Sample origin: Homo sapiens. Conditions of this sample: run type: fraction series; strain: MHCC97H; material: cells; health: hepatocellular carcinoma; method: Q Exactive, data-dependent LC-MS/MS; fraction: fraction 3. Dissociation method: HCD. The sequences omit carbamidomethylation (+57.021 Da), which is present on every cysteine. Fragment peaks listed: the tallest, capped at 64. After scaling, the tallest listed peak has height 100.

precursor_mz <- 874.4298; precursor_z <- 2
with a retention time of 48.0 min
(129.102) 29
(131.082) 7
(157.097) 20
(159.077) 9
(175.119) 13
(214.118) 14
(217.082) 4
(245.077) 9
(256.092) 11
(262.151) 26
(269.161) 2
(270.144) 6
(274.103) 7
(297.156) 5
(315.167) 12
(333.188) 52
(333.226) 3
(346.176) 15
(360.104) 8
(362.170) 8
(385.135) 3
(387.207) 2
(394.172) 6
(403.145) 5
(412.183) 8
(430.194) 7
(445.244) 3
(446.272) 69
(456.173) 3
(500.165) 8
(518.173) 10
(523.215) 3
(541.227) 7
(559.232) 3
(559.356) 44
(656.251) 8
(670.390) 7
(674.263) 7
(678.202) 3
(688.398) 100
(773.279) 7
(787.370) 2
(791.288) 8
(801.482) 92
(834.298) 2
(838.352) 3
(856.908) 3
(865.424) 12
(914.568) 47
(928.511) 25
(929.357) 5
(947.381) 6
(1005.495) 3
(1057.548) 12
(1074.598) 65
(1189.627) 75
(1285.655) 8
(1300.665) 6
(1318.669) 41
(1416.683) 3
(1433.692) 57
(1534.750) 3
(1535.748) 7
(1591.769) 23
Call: GVGTDEN(+0.98)CLIEILASR (almost certain)
PTMs: deamidation on N7
Elemental formula: C72H122N20O28S
Theoretical neutral mass: 1746.8458 Da
Error: -0.4 ppm
Matched intensity: 85%
Bonds covered: 14 of 15
Precursor neutral mass: 1746.845 Da
Order not fixed by the main ion series: G1-V2
Peak labels:
(129.102) 29 a2
(131.082) 7 int. GT-CO
(157.097) 20 b2
(159.077) 9 int. GT
(175.119) 13 y1
(214.118) 14 b3
(217.082) 4 int. TD
(245.077) 9 int. DE
(256.092) 11 int. GTD-H2O
(262.151) 26 y2
(269.161) 2 unknown
(270.144) 6 unknown
(274.103) 7 int. GTD
(297.156) 5 b4-H2O
(315.167) 12 b4
(333.188) 52 y3
(333.226) 3 unknown
(346.176) 15 unknown
(360.104) 8 int. DEN(+0.98)
(362.170) 8 unknown
(385.135) 3 unknown
(387.207) 2 int. CLI
(394.172) 6 unknown
(403.145) 5 int. GTDE
(412.183) 8 b5-H2O
(430.194) 7 b5
(445.244) 3 unknown
(446.272) 69 y4
(456.173) 3 unknown
(500.165) 8 unknown
(518.173) 10 unknown
(523.215) 3 unknown
(541.227) 7 b6-H2O
(559.232) 3 b6
(559.356) 44 y5
(656.251) 8 b7-H2O
(670.390) 7 y6-H2O
(674.263) 7 b7
(678.202) 3 unknown
(688.398) 100 y6
(773.279) 7 unknown
(787.370) 2 unknown
(791.288) 8 unknown
(801.482) 92 y7
(834.298) 2 b8
(838.352) 3 unknown
(856.908) 3 unknown
(865.424) 12 precursor-H2O²⁺
(914.568) 47 y8
(928.511) 25 unknown
(929.357) 5 unknown
(947.381) 6 b9
(1005.495) 3 unknown
(1057.548) 12 unknown
(1074.598) 65 y9
(1189.627) 75 y10
(1285.655) 8 unknown
(1300.665) 6 y11-H2O
(1318.669) 41 y11
(1416.683) 3 unknown
(1433.692) 57 y12
(1534.750) 3 y13
(1535.748) 7 unknown
(1591.769) 23 y14